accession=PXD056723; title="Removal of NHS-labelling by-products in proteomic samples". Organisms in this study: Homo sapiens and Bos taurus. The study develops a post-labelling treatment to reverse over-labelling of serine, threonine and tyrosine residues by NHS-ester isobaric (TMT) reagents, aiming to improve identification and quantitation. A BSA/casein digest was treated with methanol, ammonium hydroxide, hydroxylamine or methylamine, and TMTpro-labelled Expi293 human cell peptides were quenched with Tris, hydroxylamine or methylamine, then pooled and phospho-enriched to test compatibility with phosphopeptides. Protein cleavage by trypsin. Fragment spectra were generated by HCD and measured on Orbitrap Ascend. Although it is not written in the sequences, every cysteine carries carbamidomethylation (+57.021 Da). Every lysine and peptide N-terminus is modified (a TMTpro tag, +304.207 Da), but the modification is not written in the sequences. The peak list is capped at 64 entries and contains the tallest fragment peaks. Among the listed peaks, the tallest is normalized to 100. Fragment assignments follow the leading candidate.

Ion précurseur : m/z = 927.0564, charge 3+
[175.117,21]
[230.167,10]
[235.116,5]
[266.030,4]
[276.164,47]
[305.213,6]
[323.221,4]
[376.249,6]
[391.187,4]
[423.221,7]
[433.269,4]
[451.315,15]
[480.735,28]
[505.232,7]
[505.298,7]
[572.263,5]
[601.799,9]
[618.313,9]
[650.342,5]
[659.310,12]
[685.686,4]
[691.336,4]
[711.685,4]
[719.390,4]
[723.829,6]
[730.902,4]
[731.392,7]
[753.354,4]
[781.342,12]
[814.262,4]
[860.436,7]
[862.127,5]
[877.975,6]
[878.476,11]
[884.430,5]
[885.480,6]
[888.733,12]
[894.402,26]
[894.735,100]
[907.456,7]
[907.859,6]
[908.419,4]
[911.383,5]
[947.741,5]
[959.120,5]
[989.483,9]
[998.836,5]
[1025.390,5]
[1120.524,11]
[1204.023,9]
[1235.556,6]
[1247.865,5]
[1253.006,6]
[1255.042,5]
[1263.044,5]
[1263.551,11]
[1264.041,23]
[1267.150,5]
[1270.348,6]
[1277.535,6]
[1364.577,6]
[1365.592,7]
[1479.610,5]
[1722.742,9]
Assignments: y1 +R (175.12), y2 +T (276.16), y3 +D (391.19), y4 +N (505.23), y5 +L (618.31), y6 +L (731.39), y7 +E (860.44), y8 +E (989.48), y9 +M (1120.52), y10 +D (1235.56), y11 +E (1364.58), y12 +D (1479.61), b3 +REE (719.39), b5-98^2 (423.22), b6-98^2 (480.74), b8-98^2 (601.80), b9-98^2 (659.31), b10-98^2 (723.83), b11-98^2 (781.34), b13-98^2 (911.38), precursor-98^3 (894.40), intact tag (305.21)
Rank 1: REEGS[+79.9663]DIEDEDMEELLNDTR (very high, 99%)
Formula: C102[13C]7H177N28[15N]2O50PS
Theoretical neutral mass: 2778.1864 Da
Matched intensity: 41%
Backbone bonds with an ion: 13 of 19
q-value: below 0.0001
Protein: ATP-dependent RNA helicase DDX55 (DDX55, Q8NHQ9)
Protein positions: 540-559
Precursor neutral mass: 2778.147 Da
Order not fixed by the main ion series: R1-E3, G4-E8